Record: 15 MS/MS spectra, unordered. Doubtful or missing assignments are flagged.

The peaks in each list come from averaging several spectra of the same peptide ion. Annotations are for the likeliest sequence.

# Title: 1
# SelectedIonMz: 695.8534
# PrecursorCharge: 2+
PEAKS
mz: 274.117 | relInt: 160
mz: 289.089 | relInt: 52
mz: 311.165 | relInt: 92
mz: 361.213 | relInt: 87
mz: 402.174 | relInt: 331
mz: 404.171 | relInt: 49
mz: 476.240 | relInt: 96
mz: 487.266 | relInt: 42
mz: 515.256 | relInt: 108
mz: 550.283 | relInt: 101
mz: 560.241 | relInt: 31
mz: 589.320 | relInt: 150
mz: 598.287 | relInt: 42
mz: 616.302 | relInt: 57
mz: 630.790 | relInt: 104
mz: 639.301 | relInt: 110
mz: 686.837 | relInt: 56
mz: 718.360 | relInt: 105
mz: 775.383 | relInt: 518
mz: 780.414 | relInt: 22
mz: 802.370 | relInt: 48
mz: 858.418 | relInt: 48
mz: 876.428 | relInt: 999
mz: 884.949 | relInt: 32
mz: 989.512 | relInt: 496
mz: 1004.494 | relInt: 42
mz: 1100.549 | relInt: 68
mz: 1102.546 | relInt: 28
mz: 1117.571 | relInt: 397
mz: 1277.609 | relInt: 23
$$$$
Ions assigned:
y3: 361.213
y4: 476.240
y5: 589.320
y6: 718.360
y7: 775.383
y8: 876.428
y9: 989.512
y10: 1117.571
y11++: 639.301
b2: 274.117
b3: 402.174
b4: 515.256
b5: 616.302
b7: 802.370
y8-H2O: 858.418
y10-NH3: 1100.549
y10-H2O++: 550.283
y11-NH3++: 630.790
b5-H2O: 598.287
a4: 487.266
precursor-H2O++: 686.837
internal C(+57.02)Q: 289.089
Rank 1: LC(+57.02)QITGEIDSVR
Chance of being right: 99%

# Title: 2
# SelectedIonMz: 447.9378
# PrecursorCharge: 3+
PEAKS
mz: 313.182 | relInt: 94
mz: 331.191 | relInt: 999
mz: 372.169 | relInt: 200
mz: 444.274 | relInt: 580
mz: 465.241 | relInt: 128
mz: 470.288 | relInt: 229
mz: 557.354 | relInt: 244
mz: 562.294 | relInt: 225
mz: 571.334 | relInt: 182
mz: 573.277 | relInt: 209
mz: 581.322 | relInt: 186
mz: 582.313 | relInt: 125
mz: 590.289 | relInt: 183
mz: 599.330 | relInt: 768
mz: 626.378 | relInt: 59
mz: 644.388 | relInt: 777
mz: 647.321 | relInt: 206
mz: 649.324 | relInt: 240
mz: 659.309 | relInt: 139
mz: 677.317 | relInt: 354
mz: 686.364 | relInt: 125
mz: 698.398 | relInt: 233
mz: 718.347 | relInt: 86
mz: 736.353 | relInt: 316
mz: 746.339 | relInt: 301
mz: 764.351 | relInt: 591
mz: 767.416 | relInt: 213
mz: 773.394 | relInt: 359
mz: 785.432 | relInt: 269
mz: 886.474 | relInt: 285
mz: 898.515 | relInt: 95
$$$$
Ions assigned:
y3: 331.191
y4: 444.274
y5: 557.354
y6: 644.388
b4: 470.288
b5: 599.330
b6: 698.398
b7: 785.432
b8: 898.515
y3-H2O: 313.182
y6-H2O: 626.378
b5-H2O: 581.322
b5-NH3: 582.313
b7-H2O: 767.416
a5: 571.334
internal LEE: 372.169
Rank 1: KVLEEVSILPSK
Chance of being right: 99%

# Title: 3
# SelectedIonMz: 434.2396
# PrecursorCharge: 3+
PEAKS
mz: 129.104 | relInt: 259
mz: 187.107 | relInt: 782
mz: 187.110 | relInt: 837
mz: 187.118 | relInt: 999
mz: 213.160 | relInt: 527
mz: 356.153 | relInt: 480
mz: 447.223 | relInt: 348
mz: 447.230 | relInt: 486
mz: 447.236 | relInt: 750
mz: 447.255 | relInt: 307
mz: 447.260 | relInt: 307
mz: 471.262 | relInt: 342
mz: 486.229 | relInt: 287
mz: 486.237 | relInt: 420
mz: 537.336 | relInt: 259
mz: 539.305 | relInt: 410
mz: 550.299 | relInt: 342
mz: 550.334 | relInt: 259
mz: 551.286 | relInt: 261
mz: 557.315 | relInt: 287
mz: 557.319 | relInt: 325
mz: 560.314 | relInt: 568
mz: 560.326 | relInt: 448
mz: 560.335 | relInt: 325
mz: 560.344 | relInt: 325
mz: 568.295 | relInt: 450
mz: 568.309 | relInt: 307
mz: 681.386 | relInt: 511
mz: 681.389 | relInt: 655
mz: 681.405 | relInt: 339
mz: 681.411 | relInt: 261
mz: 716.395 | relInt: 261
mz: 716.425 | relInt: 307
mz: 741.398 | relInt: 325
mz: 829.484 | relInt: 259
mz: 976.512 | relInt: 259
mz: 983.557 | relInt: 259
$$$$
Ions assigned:
y4: 447.230
y5: 560.314
y7: 716.395
y8: 829.484
y9: 976.512
b8: 741.398
y10-CH4SO: 983.557
a2: 129.104
Rank 1: GVPAM(+15.99)IGVLASNR
Chance of being right: 90%

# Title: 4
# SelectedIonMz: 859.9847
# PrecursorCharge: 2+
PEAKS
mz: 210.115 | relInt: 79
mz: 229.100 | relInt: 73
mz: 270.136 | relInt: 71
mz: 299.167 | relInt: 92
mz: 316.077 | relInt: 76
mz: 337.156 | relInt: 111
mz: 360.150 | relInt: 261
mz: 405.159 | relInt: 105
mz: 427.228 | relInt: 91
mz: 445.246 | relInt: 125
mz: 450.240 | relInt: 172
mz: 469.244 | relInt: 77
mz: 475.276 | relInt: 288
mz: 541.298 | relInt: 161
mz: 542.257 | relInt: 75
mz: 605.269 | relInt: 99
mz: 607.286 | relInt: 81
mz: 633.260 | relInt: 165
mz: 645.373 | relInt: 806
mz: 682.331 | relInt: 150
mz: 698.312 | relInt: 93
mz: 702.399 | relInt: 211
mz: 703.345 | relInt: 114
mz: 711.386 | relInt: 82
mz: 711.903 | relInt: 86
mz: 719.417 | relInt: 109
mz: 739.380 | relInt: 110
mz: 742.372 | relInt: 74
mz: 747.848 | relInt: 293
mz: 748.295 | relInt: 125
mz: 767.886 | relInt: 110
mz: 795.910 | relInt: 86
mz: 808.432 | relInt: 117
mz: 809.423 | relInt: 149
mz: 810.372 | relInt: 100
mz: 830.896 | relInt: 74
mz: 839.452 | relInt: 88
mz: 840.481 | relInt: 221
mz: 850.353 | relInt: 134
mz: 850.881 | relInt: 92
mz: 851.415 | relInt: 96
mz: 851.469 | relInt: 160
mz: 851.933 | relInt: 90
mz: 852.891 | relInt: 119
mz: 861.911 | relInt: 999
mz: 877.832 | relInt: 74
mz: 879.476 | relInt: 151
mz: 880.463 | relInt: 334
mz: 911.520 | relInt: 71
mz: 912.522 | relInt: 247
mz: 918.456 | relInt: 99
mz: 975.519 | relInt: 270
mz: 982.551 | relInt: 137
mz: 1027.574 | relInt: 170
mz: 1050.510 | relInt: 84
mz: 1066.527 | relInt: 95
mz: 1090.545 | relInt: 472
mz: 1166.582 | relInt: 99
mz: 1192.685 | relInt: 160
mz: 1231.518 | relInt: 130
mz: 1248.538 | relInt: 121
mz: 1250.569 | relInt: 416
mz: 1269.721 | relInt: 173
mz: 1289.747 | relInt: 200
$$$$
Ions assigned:
y8: 840.481
y9: 911.520
y10: 982.551
y12: 1192.685
y13: 1289.747
y13++: 645.373
b3: 299.167
b8: 808.432
b9: 879.476
b6-NH3: 607.286
precursor-NH3++: 851.469
internal APT: 270.136
Rank 1: LANMPPLAAPTVSPLAR
Chance of being right: 90%

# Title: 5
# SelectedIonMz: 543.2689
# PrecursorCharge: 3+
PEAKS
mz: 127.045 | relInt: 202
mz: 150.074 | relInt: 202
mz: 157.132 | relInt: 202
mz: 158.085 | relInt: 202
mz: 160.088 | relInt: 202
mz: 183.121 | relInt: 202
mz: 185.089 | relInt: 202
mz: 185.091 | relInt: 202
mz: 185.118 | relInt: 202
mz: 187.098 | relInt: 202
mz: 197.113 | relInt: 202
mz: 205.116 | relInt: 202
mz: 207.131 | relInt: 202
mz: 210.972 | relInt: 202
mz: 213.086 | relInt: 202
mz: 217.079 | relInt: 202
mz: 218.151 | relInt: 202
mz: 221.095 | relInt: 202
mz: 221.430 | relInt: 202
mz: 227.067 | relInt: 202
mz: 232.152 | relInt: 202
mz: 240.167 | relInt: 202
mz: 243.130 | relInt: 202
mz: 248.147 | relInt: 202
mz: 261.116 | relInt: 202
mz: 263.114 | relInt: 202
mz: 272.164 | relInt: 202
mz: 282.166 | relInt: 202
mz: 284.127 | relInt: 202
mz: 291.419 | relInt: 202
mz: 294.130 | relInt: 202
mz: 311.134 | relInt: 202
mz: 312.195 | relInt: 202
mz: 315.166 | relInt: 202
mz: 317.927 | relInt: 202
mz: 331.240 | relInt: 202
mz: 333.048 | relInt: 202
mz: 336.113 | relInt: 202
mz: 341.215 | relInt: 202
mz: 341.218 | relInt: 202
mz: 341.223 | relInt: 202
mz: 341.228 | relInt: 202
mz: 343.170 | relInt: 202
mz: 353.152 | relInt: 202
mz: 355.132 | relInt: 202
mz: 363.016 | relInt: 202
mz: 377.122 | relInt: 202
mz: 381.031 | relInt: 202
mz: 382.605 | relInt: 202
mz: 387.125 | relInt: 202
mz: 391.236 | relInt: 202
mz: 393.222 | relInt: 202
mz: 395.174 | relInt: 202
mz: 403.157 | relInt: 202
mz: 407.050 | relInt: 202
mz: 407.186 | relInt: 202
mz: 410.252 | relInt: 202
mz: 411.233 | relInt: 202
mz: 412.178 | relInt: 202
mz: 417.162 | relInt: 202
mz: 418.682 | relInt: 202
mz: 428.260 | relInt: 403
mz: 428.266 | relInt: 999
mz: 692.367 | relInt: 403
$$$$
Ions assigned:
y4: 428.260
y4-H2O: 410.252
y4-NH3: 411.233
Rank 1: IQGSAGDVLEDDPVGR
Chance of being right: 60%

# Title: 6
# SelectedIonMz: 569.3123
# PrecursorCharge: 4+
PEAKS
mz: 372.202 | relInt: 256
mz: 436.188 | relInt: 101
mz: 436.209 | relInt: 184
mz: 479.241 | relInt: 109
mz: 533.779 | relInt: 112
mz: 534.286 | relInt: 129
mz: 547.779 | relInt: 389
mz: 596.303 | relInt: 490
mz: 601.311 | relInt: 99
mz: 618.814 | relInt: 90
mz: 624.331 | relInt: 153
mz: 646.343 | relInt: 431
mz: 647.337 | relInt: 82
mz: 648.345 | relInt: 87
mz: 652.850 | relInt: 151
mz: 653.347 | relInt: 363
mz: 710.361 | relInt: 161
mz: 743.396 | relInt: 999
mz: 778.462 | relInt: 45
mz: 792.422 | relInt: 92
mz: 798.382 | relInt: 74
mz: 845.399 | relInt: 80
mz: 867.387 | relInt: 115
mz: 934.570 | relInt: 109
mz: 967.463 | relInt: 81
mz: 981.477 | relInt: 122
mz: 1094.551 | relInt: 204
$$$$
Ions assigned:
y4: 436.209
y6: 646.343
y7: 743.396
y7++: 372.202
b6: 624.331
b9: 981.477
b10: 1094.551
b10++: 547.779
b11++: 596.303
b12++: 652.850
y6 M+1: 647.337
Rank 1: KVTTGHPMELPINLPPLSSSR
Chance of being right: 90%

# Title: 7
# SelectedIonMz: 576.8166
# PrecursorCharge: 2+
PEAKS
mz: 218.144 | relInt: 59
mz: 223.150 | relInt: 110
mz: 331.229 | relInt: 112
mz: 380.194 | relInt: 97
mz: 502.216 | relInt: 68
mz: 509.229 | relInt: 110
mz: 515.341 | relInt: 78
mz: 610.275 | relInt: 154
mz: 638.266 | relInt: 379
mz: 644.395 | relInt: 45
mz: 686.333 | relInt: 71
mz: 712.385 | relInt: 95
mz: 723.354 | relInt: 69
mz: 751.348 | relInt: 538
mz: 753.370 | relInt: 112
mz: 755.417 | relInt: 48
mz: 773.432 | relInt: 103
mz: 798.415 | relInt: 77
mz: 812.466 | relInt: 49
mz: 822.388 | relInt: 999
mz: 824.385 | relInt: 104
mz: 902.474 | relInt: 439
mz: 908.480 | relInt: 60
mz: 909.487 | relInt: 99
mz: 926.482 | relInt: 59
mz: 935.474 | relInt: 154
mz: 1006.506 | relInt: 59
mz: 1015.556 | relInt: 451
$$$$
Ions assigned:
y2: 218.144
y3: 331.229
y5: 515.341
y6: 644.395
y7: 773.432
y8: 902.474
y9: 1015.556
b3: 380.194
b4: 509.229
b5: 638.266
b6: 751.348
b7: 822.388
b8: 935.474
b9: 1006.506
y7-H2O: 755.417
a2: 223.150
a5: 610.275
a6: 723.354
Rank 1: HLEEELALAK
Chance of being right: 99%

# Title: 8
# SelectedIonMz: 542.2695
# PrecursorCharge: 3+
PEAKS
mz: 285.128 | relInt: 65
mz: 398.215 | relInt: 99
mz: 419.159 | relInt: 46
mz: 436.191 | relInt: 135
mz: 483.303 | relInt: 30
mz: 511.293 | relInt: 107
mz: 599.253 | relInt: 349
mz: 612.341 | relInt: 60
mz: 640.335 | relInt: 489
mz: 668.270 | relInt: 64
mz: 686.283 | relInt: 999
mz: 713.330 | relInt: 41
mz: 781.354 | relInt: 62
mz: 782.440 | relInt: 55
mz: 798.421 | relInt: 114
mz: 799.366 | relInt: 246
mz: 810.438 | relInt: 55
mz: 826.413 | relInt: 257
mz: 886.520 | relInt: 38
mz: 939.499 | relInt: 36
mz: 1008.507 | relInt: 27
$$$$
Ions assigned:
y3: 436.191
y4: 599.253
y5: 686.283
y6: 799.366
b2: 285.128
b3: 398.215
b4: 511.293
b5: 640.335
b6: 826.413
b7: 939.499
y5-H2O: 668.270
y6-H2O: 781.354
b8-H2O: 1008.507
a4: 483.303
a5: 612.341
a6: 798.421
Rank 1: HFLLEWLSYTC(+57.02)R
Chance of being right: 99%

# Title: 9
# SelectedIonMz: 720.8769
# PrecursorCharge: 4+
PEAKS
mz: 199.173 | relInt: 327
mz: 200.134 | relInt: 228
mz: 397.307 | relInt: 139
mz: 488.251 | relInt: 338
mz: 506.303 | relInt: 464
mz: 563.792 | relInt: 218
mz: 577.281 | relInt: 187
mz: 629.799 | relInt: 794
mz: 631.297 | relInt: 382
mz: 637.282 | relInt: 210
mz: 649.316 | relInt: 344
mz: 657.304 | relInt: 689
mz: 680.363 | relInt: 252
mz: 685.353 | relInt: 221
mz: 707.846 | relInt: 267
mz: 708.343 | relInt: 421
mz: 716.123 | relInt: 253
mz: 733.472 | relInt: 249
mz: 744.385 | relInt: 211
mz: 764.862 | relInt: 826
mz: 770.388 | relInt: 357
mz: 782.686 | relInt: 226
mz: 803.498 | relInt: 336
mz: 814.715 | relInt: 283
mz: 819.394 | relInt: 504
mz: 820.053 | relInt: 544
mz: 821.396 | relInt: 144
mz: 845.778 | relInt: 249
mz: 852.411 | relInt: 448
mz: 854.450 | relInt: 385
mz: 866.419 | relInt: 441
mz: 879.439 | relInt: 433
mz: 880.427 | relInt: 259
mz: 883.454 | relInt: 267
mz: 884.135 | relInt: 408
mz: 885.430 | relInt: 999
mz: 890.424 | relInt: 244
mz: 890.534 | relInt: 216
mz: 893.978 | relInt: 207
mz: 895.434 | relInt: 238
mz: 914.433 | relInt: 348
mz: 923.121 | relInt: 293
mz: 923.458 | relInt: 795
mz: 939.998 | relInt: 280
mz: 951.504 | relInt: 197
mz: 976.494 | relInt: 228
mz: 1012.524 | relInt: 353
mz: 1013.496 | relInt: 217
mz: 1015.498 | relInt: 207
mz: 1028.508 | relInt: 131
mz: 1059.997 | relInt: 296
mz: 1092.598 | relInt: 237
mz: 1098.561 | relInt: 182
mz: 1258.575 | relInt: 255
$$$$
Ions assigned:
y5: 657.304
y6: 770.388
y7: 883.454
y9: 1098.561
y10: 1258.575
y10++: 629.799
y12++: 707.846
y13++: 764.862
y14++: 821.396
y18++: 1059.997
y21+++: 819.394
y22+++: 852.411
y23+++: 885.430
y24+++: 923.121
b10: 1092.598
a2: 199.173
y12++ M+1: 708.343
y24+++ M+1: 923.458
Rank 1: ILVVISHSQDFLNGVC(+57.02)TNIIHMQNK
Chance of being right: 99%

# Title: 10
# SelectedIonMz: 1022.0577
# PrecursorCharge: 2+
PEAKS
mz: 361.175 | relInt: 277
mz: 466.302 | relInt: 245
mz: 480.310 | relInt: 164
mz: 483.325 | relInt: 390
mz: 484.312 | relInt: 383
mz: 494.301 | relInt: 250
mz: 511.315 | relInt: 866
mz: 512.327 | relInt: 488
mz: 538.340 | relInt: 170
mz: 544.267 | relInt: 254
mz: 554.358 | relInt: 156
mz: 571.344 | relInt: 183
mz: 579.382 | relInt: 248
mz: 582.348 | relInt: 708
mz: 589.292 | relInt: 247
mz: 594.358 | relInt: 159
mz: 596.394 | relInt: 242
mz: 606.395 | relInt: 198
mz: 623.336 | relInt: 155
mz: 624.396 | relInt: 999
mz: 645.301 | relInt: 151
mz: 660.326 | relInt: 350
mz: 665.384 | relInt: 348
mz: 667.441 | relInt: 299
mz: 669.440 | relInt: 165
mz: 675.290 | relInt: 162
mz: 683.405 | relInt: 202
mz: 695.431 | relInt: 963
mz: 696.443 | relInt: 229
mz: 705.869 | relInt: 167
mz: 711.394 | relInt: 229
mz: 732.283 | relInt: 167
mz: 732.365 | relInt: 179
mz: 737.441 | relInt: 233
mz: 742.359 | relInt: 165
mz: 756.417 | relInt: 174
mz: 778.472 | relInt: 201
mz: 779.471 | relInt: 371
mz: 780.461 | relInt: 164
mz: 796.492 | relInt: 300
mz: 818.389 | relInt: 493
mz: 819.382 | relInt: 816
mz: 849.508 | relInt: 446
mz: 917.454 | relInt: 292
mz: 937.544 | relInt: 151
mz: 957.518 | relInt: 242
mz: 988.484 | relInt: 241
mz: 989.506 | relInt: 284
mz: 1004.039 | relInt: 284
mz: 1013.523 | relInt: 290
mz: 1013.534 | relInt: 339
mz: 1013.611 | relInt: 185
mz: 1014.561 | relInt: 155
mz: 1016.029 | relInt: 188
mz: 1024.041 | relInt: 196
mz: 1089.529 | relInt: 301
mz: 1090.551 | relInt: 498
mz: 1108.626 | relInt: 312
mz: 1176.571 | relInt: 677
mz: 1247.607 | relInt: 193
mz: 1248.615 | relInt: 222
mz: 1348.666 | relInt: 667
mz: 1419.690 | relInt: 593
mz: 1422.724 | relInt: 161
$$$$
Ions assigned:
y3: 361.175
y5: 589.292
y6: 660.326
y8: 818.389
y9: 917.454
y10: 988.484
y11: 1089.529
y12: 1176.571
y13: 1247.607
y14: 1348.666
y15: 1419.690
b6: 511.315
b7: 624.396
b8: 695.431
b9: 796.492
b7-H2O: 606.395
b9-H2O: 778.472
b10-H2O: 849.508
b13-H2O: 1108.626
a6: 483.325
a8: 667.441
precursor-NH3++: 1013.534
b6 M+1: 512.327
b8 M+1: 696.443
y13 M+1: 1248.615
Rank 1: IGGGLLLATASTAVSAAVEGER
Chance of being right: 99%

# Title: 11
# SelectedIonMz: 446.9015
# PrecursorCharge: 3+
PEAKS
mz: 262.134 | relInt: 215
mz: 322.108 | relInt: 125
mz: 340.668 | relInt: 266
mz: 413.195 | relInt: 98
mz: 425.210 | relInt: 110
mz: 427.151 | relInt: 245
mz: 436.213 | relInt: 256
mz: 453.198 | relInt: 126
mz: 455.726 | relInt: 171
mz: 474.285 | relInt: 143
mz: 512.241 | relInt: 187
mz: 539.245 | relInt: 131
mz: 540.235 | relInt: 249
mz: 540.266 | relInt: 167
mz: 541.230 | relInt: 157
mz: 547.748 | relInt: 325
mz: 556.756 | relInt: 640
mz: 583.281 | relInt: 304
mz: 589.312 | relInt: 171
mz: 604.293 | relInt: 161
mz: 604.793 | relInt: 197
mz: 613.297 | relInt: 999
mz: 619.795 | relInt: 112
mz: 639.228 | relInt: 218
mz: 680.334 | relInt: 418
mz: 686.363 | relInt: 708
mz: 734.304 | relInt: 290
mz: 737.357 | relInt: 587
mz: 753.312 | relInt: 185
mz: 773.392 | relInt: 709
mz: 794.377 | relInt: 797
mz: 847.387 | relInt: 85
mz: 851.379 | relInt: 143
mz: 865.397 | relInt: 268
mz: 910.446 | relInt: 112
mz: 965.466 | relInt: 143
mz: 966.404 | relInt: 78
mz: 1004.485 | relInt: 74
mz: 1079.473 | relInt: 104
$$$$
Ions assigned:
y2: 262.134
y4: 474.285
y5: 589.312
y6: 686.363
y7: 773.392
y8: 910.446
y8++: 455.726
y10++: 556.756
y11++: 613.297
b8: 865.397
y10-H2O++: 547.748
y11-H2O++: 604.293
y11-NH3++: 604.793
b8-H2O: 847.387
internal SPDL: 413.195
internal SDHS: 427.151
internal LSDH: 453.198
Rank 1: ILSDHSPDLVDK
Chance of being right: 99%

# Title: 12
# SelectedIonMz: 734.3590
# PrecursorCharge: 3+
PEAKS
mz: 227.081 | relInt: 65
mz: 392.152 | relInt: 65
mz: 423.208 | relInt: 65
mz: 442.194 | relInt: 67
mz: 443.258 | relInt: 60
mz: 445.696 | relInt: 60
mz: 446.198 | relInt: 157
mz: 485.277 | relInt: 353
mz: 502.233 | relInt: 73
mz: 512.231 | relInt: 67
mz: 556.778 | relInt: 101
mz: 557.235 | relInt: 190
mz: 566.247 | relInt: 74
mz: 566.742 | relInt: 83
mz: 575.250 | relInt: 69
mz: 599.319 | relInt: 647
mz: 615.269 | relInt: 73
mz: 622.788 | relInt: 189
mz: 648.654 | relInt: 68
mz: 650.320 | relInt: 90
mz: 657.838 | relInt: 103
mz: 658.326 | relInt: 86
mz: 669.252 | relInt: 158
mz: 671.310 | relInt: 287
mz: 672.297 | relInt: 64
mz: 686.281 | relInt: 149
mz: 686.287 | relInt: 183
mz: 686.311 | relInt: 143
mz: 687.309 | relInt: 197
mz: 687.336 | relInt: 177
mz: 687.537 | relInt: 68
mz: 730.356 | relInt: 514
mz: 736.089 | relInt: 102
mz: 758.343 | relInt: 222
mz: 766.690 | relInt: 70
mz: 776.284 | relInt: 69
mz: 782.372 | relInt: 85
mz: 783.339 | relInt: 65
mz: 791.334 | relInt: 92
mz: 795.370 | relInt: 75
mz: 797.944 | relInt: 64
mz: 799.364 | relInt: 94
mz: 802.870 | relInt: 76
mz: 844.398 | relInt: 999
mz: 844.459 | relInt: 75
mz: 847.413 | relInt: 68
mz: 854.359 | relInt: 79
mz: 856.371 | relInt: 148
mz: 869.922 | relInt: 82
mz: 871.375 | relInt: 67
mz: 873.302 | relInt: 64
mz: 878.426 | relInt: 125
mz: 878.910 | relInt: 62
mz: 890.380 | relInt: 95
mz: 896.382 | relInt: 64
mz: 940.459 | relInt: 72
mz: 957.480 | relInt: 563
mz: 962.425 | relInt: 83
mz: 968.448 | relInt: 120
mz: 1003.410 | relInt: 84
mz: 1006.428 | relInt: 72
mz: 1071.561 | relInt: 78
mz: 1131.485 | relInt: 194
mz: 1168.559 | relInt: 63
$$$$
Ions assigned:
y4: 485.277
y5: 599.319
y6: 730.356
y7: 844.398
y8: 957.480
y15++: 878.426
b4: 446.198
b6: 671.310
b7: 758.343
b9: 1003.410
b10: 1131.485
y8-NH3: 940.459
b8-H2O: 871.375
internal PQSMNQ: 686.281
Rank 1: IMSNPQSMNQLLNMNPNVR
Chance of being right: 99%

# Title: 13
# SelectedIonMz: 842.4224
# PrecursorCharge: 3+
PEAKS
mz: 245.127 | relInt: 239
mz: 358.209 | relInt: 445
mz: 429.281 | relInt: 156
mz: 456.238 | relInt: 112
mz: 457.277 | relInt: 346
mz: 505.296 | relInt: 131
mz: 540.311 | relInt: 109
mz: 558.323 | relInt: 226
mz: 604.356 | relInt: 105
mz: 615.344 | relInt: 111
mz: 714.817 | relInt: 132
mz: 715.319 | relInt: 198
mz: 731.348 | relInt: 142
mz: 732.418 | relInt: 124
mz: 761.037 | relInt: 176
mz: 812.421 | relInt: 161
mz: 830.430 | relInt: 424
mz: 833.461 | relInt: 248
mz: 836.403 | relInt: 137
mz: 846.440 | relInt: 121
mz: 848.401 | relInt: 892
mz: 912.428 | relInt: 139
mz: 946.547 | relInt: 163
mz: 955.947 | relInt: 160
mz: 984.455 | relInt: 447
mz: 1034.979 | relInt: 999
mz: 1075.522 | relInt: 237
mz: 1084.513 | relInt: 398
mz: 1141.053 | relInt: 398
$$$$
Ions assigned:
y15++: 848.401
y16++: 912.428
y17++: 955.947
y18++: 984.455
y19++: 1034.979
y20++: 1084.513
y21++: 1141.053
y21+++: 761.037
b2: 245.127
b3: 358.209
b4: 457.277
b5: 558.323
b6: 615.344
b8: 830.430
b5-H2O: 540.311
b8-H2O: 812.421
a4: 429.281
precursor-H2O+++: 836.403
Rank 1: IMLVTGSQPGPC(+57.02)DNPLGDHYLLK
Chance of being right: 90%

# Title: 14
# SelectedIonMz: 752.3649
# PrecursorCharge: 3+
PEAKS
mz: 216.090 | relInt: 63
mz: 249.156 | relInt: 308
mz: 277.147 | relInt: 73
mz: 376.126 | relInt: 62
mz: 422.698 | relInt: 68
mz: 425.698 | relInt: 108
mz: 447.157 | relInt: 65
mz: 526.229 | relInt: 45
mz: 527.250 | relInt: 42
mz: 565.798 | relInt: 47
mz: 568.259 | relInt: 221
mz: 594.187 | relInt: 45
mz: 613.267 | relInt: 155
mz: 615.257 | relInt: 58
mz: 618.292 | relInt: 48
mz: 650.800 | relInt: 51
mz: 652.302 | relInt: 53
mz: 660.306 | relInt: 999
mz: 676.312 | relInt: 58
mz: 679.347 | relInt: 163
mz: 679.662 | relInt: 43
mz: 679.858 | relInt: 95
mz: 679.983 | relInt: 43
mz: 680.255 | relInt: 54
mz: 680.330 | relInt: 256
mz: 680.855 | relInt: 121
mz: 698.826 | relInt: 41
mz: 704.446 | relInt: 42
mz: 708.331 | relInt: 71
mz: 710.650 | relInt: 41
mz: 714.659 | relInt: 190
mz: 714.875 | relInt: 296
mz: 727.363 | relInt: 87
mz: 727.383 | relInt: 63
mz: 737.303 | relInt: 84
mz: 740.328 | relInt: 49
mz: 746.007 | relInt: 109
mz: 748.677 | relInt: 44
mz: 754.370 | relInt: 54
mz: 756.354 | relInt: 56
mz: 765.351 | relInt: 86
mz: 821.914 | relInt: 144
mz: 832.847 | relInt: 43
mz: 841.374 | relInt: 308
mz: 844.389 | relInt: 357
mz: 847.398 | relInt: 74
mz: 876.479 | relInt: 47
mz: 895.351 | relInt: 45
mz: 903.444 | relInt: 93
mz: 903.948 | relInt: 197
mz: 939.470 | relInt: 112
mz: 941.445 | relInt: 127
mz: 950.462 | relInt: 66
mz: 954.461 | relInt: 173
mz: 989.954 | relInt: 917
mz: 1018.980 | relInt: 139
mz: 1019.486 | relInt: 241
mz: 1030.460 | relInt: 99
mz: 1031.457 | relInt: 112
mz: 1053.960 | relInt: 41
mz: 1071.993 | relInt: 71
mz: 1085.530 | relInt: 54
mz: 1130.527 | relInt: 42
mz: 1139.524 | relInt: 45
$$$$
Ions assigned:
y5: 618.292
y7: 844.389
y7++: 422.698
y9: 1030.460
y13++: 754.370
y14++: 847.398
y16++: 941.445
y17++: 989.954
y17+++: 660.306
y18+++: 714.659
b2: 277.147
y11-NH3++: 613.267
y15-H2O++: 903.948
a2: 249.156
internal PGMWHQ: 737.303
y9 M+1: 1031.457
Rank 1: IYPGMWHQIVGEPEENVEK
Chance of being right: 90%

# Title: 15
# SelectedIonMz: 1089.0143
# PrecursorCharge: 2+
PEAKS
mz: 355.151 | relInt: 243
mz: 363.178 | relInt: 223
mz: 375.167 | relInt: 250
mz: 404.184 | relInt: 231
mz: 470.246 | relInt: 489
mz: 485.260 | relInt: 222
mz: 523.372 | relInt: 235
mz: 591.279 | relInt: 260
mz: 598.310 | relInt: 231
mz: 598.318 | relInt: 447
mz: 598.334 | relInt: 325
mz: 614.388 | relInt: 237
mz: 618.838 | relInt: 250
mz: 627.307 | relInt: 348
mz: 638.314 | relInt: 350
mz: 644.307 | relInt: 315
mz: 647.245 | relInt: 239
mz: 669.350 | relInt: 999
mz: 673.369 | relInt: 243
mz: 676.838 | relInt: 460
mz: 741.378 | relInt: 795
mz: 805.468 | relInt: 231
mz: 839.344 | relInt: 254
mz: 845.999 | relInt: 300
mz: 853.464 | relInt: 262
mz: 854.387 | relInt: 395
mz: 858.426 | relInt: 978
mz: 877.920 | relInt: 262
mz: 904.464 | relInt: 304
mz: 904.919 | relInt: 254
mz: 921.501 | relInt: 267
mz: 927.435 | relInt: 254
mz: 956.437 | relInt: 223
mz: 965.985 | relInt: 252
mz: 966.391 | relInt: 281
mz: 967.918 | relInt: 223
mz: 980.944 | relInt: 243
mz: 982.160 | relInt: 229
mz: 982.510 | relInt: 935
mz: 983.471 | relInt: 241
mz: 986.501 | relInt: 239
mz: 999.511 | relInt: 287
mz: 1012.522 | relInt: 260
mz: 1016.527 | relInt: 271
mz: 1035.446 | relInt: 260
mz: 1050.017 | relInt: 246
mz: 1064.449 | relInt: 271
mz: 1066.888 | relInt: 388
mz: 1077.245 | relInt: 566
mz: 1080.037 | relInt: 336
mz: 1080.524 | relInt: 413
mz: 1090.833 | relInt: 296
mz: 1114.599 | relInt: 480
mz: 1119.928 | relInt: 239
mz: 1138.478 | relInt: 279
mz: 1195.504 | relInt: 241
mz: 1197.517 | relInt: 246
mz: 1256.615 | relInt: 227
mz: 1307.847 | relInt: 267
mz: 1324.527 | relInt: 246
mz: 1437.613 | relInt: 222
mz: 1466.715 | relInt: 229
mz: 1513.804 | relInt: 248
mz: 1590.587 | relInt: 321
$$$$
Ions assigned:
y3: 363.178
y5: 591.279
y8: 966.391
y10: 1138.478
y11: 1195.504
y12: 1324.527
y13: 1437.613
y16++: 854.387
y18++: 967.918
b4: 470.246
b5: 598.318
b6: 669.350
b8: 853.464
b9: 982.510
precursor-NH3++: 1080.524
Rank 1: LEQVQAALEGATEDMDLMGR
Chance of being right: 99%

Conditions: Sampled organism(s): Zea mays. The experiment used CID for fragmentation.